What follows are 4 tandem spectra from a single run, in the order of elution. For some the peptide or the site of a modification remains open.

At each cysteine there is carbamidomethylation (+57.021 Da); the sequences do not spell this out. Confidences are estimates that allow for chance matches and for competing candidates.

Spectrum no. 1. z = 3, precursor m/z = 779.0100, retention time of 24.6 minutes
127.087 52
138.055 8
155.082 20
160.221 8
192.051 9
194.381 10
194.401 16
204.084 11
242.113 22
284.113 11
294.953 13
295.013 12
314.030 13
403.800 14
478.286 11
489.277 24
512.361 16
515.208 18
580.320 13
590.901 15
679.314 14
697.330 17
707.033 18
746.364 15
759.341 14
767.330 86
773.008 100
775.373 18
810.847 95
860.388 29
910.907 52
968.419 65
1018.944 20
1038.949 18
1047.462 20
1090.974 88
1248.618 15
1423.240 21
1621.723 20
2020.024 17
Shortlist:
#1 GPSGTDTVSGQSNSGNNGNN(deam)GKER	80%
#2 GPSGTDTVSGQSNSGNNGN(deam)NGKER	5%
#3 something else	15%
Measured neutral mass: 2334.008 Da
Peak assignments for the first candidate: {"y4": 489.28, "y7": 775.37, "y15^2+": 767.33, "y16^2+": 810.85, "y17^2+": 860.39, "y18^2+": 910.91, "y19^2+": 968.42, "y20^2+": 1018.94, "y21^2+": 1047.46, "y22^2+": 1090.97, "b2": 155.08, "b3": 242.11, "b6": 515.21, "y21-NH3^2+": 1038.95, "a2": 127.09, "parent-H2O^3+": 773.01}

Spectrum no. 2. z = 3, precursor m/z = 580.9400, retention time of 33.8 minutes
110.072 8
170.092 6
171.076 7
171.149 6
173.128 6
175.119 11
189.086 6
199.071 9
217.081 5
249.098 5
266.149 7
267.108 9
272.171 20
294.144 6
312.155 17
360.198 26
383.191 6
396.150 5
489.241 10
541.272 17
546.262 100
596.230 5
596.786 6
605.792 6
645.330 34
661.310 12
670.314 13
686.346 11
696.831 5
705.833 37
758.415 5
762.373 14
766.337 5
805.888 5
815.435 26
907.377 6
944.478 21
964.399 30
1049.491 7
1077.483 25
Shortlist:
#1 ESLAEEHEGLVGEGQR picked at isotope +1	90%
Calculated mass: 1738.8122 Da
Explained intensity: 84%
Measured neutral mass: 1739.798 Da (M+1 peak)
Peak assignments: {"y1": 175.12, "y3": 360.20, "y4": 489.24, "y5": 546.26, "y6": 645.33, "y7": 758.42, "y8": 815.44, "y9": 944.48, "y10^2+": 541.27, "y11^2+": 605.79, "y12^2+": 670.31, "y13^2+": 705.83, "y14^2+": 762.37, "y15^2+": 805.89, "b2": 217.08, "y11-H2O^2+": 596.79, "y12-H2O^2+": 661.31, "y13-H2O^2+": 696.83, "b2-H2O": 199.07, "b3-H2O": 312.16, "b4-H2O": 383.19, "b8-H2O": 907.38, "b9-H2O": 964.40, "b10-H2O": 1077.48, "a2": 189.09, "int EH-H2O": 249.10, "int EH": 267.11, "int EEH": 396.15, "immonium H": 110.07}

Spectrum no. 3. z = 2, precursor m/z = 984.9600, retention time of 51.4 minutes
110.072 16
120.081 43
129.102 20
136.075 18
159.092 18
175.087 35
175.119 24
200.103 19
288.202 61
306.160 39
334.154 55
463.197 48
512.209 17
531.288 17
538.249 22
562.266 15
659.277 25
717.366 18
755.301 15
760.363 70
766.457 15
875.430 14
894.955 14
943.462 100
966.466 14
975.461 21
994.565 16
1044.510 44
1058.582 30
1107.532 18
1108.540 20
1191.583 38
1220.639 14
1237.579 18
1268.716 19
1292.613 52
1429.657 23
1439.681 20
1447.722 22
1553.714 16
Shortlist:
#1 QASQNFTFTPEWGADLR picked at isotope +1	55%
#2 QASQ(deam)NFTFTPEWGADLR	25%
#3 QASQN(deam)FTFTPEWGADLR	5%
#4 something else	15%
Measured neutral mass: 1967.905 Da (M+1 peak)
Peak assignments for the first candidate: {"y1": 175.12, "y2": 288.20, "y5": 531.29, "y6": 717.37, "y8": 943.46, "y9": 1044.51, "y10": 1191.58, "y11": 1292.61, "y12": 1439.68, "b2": 200.10, "b5-NH3": 512.21, "b6-NH3": 659.28, "parent-H2O^2+": 975.46, "immonium F": 120.08, "immonium W": 159.09}

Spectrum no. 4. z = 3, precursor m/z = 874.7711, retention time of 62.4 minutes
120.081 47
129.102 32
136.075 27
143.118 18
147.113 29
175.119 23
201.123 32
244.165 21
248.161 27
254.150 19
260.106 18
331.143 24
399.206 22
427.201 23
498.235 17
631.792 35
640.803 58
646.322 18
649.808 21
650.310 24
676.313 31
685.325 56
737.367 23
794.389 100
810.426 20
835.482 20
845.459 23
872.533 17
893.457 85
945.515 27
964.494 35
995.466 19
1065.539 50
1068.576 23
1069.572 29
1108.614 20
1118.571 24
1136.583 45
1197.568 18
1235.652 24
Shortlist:
#1 QMALSYFTATTTAVATAVGMNMLTK	90%
Calculated mass: 2621.2903 Da
Explained intensity: 58%
Measured neutral mass: 2621.291 Da
Peak assignments: {"y1": 147.11, "y2": 248.16, "y6": 737.37, "y7": 794.39, "y8": 893.46, "y9": 964.49, "y10": 1065.54, "y11": 1136.58, "y12": 1235.65, "b2": 260.11, "b3": 331.14, "y1-H2O": 129.10, "y11-H2O": 1118.57, "b4-NH3": 427.20, "b6-H2O": 676.31, "b9-H2O": 995.47, "b11-H2O": 1197.57, "int LS": 201.12, "immonium F": 120.08, "immonium Y": 136.08}

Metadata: The sample material stems from Homo sapiens. Protein cleavage by trypsin. Spectra were acquired by HCD fragmentation.